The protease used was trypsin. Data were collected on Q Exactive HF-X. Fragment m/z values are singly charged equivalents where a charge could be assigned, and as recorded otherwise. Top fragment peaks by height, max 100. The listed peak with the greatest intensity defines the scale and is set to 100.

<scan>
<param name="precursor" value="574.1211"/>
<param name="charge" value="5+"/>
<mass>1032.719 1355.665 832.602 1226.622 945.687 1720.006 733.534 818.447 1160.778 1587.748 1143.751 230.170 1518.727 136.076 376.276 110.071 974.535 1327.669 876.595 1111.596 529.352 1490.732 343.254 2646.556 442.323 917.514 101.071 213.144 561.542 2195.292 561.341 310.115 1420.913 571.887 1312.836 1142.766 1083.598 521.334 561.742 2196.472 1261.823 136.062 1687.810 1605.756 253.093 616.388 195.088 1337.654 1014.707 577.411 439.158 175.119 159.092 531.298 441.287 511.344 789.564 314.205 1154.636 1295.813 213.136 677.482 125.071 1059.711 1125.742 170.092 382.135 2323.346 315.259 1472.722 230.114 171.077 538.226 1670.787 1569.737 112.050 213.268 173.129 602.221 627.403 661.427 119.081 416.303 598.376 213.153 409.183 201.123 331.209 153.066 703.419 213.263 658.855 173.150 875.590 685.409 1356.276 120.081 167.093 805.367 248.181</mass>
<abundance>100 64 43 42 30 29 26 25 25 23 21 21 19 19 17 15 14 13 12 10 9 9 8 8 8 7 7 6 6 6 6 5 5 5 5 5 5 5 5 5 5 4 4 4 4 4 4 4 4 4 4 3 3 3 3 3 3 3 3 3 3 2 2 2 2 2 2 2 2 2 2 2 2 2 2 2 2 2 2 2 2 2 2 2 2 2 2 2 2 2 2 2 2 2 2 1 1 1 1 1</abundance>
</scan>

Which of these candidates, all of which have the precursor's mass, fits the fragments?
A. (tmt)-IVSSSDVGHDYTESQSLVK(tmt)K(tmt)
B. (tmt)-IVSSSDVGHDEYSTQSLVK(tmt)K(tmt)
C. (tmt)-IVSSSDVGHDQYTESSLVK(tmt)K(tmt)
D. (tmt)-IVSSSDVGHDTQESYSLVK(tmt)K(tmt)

(tmt)-IVSSSDVGHDEYSTQSLVK(tmt)K(tmt), labeled B. Number of matched b and y ions: 17 for A, 20 for B, 15 for C and 16 for D.

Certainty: 99%
Peak annotations: 1032.719 y5, 1355.665 b11, 832.602 y3, 1226.622 b10, 945.687 y4, 733.534 y2, 818.447 b6, 1160.778 y6, 1587.748 b13-H2O, 1143.751 y6-NH3, 230.170 intact tag, 1518.727 b12, 136.076 imm(Y), 376.276 y1, 110.071 imm(H), 974.535 b8, 1327.669 a11, 1111.596 b9, 529.352 b3, 1490.732 a12, 343.254 b1, 442.323 b2, 917.514 b7, 101.071 imm(Q), 310.115 internal-GHD, 571.887 y6-H2O²⁺, 1142.766 y6-H2O, 1083.598 a9, 1261.823 y7, 1605.756 b13, 253.093 internal-HD, 616.388 b4, 195.088 internal-GH, 1337.654 b11-H2O, 1014.707 y5-H2O, 439.158 internal-GHDE, 511.344 b3-H2O, 382.135 internal-HDE, 315.259 a1, 230.114 internal-TQ, 173.129 internal-SL-CO, 598.376 b4-H2O, 409.183 internal-DVGH, 201.123 internal-SL, 703.419 b5, 685.409 b5-H2O, 167.093 internal-GH-CO